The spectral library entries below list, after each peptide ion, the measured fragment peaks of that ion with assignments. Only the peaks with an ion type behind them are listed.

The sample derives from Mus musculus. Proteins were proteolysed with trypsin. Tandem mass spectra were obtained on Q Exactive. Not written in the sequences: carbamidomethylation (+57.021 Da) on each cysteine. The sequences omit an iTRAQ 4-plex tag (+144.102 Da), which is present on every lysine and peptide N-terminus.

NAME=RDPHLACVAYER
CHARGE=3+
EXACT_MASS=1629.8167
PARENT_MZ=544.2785
m/z	Abundance	label
110.07	33	immonium H
145.11	37	intact tag
158.09	12	y1-17
175.12	84	y1
287.14	12	y2-17
325.68	76	b4^2+
331.14	18	internal ACV
382.22	20	b5^2+
399.21	15	b2-17
416.24	88	b2
417.74	18	b6^2+
450.20	13	y3-17
467.23	12	y3
521.23	16	y4-17
538.26	44	y4
559.77	11	y9^2+
622.35	20	a4
637.33	30	y5
650.35	51	b4
797.36	59	y6
868.40	100	y7
981.48	55	y8
Confidence in the match: 99%

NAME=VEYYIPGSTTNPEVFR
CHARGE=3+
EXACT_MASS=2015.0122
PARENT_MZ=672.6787
m/z	Abundance	label
120.08	38	immonium F
127.09	8	internal PG-28
136.08	85	immonium Y
145.11	41	intact tag
155.08	26	internal PG
175.12	57	y1
199.11	20	internal PE-28
224.10	9	internal PGS-18
227.10	10	internal PE
242.11	15	internal PGS
326.17	9	internal PEV
373.22	37	b2
421.26	14	y3
508.29	25	a3
536.28	100	b3
647.35	66	y5
699.35	76	b4
744.37	9	y6-17
761.39	27	y6
812.43	17	b5
862.44	25	y7
963.49	13	y8
1050.53	12	y9
1107.54	26	y10
1204.59	26	y11
Confidence in the match: 99%

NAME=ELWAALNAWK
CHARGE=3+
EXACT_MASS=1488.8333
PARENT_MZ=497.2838
m/z	Abundance	label
102.06	21	immonium E
145.11	17	intact tag
159.09	22	immonium W
274.15	14	b1
291.21	100	y1
387.23	25	b2
477.30	51	y2
545.32	19	a3
548.33	24	y3
573.32	33	b3
644.35	79	b4
662.38	21	y4
715.39	55	b5
Confidence in the match: 99%